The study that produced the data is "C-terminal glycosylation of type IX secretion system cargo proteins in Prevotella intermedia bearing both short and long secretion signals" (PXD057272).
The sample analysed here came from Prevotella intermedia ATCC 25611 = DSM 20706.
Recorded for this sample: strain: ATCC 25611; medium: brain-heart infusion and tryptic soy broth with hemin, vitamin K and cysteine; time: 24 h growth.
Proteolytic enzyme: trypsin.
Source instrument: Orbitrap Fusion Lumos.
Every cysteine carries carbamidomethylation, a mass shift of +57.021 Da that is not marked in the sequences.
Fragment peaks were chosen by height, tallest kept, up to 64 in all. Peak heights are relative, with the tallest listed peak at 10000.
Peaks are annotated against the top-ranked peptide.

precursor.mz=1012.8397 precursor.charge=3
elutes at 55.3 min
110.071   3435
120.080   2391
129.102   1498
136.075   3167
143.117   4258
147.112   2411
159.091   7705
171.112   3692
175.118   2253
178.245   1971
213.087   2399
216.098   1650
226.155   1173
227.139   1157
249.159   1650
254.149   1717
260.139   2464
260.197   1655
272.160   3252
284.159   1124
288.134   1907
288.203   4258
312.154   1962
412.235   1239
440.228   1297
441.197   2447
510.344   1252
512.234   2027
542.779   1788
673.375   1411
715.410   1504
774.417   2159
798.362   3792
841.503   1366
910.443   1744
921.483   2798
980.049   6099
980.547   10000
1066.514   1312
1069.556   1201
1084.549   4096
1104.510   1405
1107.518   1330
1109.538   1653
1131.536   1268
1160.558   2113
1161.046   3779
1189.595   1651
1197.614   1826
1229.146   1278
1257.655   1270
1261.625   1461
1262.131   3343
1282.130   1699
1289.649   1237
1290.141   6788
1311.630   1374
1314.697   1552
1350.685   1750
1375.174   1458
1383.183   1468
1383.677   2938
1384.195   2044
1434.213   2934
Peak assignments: immonium H = 110.071 | immonium F = 120.080 | y1-H2O = 129.102 | immonium Y = 136.075 | a2 = 143.117 | y1 = 147.112 | immonium W = 159.091 | b2 = 171.112 | b3-H2O = 254.149 | int TW-CO = 260.139 | y2 = 260.197 | b3 = 272.160 | int TW = 288.134 | b4-H2O = 440.228 | y4 = 510.344 | y8(2+) = 542.779 | y5 = 673.375 | y6 = 774.417 | y7 = 921.483 | y8 = 1084.549 | b10 = 1109.538 | y20(2+) = 1189.595 | y9 = 1197.614 | y22(2+) = 1261.625 | y22(2+) isotope = 1262.131 | y23(2+) = 1290.141 | y24(2+) = 1383.183 | y24(2+) isotope = 1383.677
Best hit: GLTWGGSFFRPEATGFGALYFTM(+31.99)HLLK
ID confidence: 90%
Chemical formula: C144H206N34O37S
Monoisotopic mass: 3035.5004 Da
Mass error: -1.0 ppm
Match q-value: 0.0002
Observed mass: 3035.497 Da